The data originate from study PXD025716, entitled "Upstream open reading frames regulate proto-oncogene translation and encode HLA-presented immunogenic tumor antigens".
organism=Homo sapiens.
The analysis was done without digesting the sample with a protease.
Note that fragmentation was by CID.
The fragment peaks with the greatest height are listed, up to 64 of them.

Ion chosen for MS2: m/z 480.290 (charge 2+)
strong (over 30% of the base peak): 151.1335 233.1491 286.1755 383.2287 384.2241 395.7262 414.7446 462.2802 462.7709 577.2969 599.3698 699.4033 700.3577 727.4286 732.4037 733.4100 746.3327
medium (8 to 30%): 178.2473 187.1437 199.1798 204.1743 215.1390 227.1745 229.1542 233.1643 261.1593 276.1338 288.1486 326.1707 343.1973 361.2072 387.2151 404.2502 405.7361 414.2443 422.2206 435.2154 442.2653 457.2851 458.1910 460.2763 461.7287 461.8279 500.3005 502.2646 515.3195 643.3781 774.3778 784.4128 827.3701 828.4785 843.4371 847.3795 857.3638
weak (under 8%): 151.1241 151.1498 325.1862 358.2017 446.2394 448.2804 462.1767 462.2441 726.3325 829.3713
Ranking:
#1 MRVLVQTL - firm, 99%
Mods: none | Elemental formula: C42H78N12O11S | Bonds covered: 6 of 7 | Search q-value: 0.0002 | Precursor neutral mass: 958.565 Da | Stretches of unproven order: M1-R2
What each peak is: 215.1390: y2-H2O, 233.1491: y2, 288.1486: b2, 343.1973: y3-H2O, 361.2072: y3, 387.2151: b3, 405.7361: b7-H2O(2+), 414.7446: b7(2+), 442.2653: y4-H2O, 460.2763: y4, 500.3005: b4, 599.3698: b5, 727.4286: b6, 828.4785: b7
Likely also present: GLFQGKTPL [z=2] - 229.1542: y2, 446.2394: b4, 515.3195: y5, 643.3781: y6, 732.4037: b7